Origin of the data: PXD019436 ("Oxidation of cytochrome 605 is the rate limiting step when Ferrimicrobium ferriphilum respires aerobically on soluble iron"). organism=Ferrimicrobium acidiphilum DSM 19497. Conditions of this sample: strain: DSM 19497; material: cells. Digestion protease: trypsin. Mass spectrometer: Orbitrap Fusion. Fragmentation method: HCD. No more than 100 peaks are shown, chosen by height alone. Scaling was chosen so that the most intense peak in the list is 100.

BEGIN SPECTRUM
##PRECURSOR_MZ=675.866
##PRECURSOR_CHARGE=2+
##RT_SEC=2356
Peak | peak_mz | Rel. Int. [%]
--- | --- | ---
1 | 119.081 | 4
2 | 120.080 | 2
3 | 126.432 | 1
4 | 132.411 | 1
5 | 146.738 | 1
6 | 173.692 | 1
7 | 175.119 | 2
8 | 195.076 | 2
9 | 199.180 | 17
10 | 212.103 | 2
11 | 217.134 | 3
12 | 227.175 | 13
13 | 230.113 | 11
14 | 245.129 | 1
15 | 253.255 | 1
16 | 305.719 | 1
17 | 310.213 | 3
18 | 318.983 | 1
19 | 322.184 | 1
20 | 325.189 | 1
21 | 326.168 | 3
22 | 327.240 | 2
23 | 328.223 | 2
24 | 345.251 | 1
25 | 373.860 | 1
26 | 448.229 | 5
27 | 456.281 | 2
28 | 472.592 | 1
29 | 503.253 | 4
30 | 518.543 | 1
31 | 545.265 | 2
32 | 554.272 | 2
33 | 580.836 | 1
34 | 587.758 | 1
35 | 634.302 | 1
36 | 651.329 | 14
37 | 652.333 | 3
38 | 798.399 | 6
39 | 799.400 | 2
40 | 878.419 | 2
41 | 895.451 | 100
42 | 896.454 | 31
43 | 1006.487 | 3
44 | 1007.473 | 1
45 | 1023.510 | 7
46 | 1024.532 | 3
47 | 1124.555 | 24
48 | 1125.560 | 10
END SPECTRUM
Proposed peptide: LITQPFPTMFR [99%]
Mods: none; Matched intensity: 91%; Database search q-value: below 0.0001; From protein: acetate--CoA ligase (acsA1, A0A0D8FU52); Location: 476-486; Species: Ferrimicrobium acidiphilum; Neutral mass: 1349.717 Da; Specificity: one end was not made by the enzyme; Residues the ladder does not order: T8-M9
Marked peaks:
895.451 → y7
896.454 → y7 13C
1124.555 → y9
199.180 → a2
651.329 → y5
227.175 → b2
230.113 → int TQ
1125.560 → y9 13C
1023.510 → y8
798.399 → y6
448.229 → y7²⁺
503.253 → y8-H2O²⁺
326.168 → y5²⁺
310.213 → b3-H2O
1006.487 → y8-NH3
652.333 → y5 13C
217.134 → int PF-CO
554.272 → y4
328.223 → b3
878.419 → y7-NH3
120.080 → imm F
799.400 → y6 13C
175.119 → y1
212.103 → int TQ-H2O
456.281 → b4
634.302 → y5-NH3
322.184 → y2
245.129 → int PF